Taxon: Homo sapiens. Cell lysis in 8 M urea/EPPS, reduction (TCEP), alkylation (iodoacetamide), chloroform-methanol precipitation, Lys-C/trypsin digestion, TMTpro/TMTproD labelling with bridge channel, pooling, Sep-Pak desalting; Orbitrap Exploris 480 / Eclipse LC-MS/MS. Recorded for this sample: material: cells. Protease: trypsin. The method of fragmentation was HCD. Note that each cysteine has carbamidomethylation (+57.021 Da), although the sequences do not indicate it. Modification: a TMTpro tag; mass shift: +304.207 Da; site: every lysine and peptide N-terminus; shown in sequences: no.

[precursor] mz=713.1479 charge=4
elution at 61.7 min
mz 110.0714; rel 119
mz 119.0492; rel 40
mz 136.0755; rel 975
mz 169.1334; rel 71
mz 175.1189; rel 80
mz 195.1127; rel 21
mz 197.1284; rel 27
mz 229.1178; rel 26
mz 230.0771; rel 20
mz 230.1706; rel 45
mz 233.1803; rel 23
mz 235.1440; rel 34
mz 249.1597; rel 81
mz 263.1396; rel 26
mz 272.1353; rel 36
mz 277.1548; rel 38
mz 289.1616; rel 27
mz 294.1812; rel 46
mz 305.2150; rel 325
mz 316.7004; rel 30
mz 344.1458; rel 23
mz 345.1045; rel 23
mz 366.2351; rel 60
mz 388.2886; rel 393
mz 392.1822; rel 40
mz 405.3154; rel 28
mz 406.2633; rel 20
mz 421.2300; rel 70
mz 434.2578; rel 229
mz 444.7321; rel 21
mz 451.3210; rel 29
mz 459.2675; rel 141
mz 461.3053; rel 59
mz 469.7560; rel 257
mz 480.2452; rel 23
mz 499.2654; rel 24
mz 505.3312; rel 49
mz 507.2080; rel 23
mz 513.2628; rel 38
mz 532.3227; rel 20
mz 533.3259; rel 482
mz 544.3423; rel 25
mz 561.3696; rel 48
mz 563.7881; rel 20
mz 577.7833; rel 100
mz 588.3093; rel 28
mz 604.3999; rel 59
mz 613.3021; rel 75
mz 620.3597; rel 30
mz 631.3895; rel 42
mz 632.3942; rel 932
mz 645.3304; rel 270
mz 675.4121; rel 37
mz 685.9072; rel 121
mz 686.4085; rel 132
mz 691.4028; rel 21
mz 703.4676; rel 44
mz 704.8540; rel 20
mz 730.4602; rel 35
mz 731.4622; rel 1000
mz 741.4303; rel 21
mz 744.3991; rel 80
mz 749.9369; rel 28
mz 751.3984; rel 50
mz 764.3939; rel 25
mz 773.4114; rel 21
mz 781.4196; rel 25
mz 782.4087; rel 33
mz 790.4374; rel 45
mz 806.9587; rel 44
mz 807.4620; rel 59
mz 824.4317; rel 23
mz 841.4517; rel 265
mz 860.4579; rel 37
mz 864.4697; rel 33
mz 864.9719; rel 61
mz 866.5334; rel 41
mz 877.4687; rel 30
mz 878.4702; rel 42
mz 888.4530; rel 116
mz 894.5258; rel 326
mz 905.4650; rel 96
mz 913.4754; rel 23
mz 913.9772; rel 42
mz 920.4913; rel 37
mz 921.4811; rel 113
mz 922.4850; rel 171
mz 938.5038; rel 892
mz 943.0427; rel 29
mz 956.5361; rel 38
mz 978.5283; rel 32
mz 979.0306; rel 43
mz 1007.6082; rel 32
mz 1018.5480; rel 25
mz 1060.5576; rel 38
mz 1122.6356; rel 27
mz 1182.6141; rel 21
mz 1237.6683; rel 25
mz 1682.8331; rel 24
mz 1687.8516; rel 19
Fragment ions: 136.08 Y immonium | 169.13 int(PV-CO) | 175.12 y1 | 195.11 int(PP) | 197.13 int(PV) | 229.12 int(LD) | 230.08 int(DN) | 235.14 int(VY-CO) | 249.16 int(YL-CO) | 263.14 int(VY) | 272.14 y2-NH3 | 277.15 int(YL) | 289.16 y2 | 294.18 int(PPV) | 305.22 whole tag | 344.15 int(LDD) | 345.10 int(DDN) | 392.18 int(YLD) | 406.26 a1 | 421.23 y8++ | 434.26 b1 | 459.27 y4 | 469.76 y9++ | 480.25 int(PPVGE) | 505.33 a2 | 507.21 int(YLDD) | 533.33 b2 | 561.37 int(QK) | 588.31 y5 | 604.40 a3 | 632.39 b3 | 645.33 y6 | 675.41 int(NQK) | 685.91 y10++ | 686.41 y10++ isotope | 703.47 a4 | 731.46 b4 | 741.43 y11-NH3++ | 744.40 y7 | 749.94 y11++ | 790.44 int(DNQK) | 806.96 y12++ | 807.46 y12++ isotope | 824.43 y8-NH3 | 841.45 y8 | 864.47 y13++ | 864.97 y13++ isotope | 866.53 a5 | 894.53 b5 | 913.48 y14-NH3++ | 913.98 y14-NH3++ isotope | 920.49 y9-H2O | 921.48 y9-NH3 | 938.50 y9 | 956.54 b11++ | 978.53 y15++ | 979.03 y15++ isotope | 1007.61 b6 | 1122.64 b7 | 1237.67 b8
Likeliest peptide: EVVVYLDDNQKPPVGEGLNR
Certainty: confident, 99%
Elemental formula: C114[13C]14H207N29[15N]4O39 | Share of listed intensity explained: 80% | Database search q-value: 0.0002 | Protein match: Nuclear pore complex protein Nup98-Nup96 (NUP98, P52948) | Protein's organism: Homo sapiens